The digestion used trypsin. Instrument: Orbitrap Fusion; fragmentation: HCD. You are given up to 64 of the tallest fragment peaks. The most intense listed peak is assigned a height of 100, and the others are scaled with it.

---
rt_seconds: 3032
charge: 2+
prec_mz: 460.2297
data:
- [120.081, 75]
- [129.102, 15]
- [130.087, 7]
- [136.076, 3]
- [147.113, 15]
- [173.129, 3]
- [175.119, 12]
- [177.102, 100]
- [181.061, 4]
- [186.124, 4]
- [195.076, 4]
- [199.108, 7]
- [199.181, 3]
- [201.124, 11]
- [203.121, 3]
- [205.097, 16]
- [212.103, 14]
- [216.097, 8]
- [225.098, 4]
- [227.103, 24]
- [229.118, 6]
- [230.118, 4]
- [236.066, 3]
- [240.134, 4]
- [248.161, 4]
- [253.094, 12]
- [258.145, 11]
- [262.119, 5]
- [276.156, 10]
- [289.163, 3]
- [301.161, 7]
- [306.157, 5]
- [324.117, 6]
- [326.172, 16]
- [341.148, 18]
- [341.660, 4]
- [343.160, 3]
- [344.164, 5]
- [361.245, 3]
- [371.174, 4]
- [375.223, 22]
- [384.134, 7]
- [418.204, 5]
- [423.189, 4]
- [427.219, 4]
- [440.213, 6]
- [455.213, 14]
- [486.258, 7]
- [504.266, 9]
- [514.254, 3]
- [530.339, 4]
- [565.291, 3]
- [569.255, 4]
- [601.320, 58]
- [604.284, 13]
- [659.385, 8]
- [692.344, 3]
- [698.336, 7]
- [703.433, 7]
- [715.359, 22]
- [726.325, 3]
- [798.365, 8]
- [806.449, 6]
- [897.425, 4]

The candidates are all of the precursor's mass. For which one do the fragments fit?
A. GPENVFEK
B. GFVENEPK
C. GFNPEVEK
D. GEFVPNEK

The answer is GFNPEVEK, option C.

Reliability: 99%
Ion assignments:
immonium F 120.081
y1-H2O 129.102
y1-NH3 130.087
y1 147.113
a2 177.102
PE-CO internal 199.108
EV-CO internal 201.124
b2 205.097
NP internal 212.103
PE internal 227.103
EV internal 229.118
y2-H2O 258.145
FN internal 262.119
y2 276.156
y5++ 301.161
PEV internal 326.172
NPE internal 341.148
y3 375.223
NPEV internal 440.213
PEVE internal 455.213
y4-H2O 486.258
y4 504.266
y5 601.320
y6-NH3 698.336
y6 715.359